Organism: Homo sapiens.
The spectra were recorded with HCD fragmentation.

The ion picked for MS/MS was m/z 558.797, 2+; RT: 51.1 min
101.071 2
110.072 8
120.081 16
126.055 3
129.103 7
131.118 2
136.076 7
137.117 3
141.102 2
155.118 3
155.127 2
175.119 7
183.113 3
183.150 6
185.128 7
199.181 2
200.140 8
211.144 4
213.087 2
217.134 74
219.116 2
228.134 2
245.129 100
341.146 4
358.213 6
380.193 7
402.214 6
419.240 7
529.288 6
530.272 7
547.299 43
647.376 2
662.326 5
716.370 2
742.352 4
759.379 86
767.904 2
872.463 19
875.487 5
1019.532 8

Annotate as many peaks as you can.
  101.071 imm. Q
  120.081 imm. F
  175.119 y1
  183.150 internal IP-CO
  211.144 internal IP
  213.087 internal PD
  217.134 a2
  245.129 b2
  341.146 internal PDQ
  358.213 b3
  380.193 y6++
  402.214 y3-NH3
  419.240 y3
  529.288 y4-H2O
  530.272 y4-NH3
  547.299 y4
  662.326 y5
  742.352 y6-NH3
  759.379 y6
  872.463 y7
  1019.532 y8

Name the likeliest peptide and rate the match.
PFIPDQPFR [99%]

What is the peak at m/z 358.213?
Assignment for m/z 358.213: b3, i.e. the first 3 residues (PFI), charge 1+.

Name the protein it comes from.
Galectin-related protein (LGALSL, Q3ZCW2), residues 117 to 125.

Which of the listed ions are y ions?
y1, y3, y4, y5, y6, y7 and y8.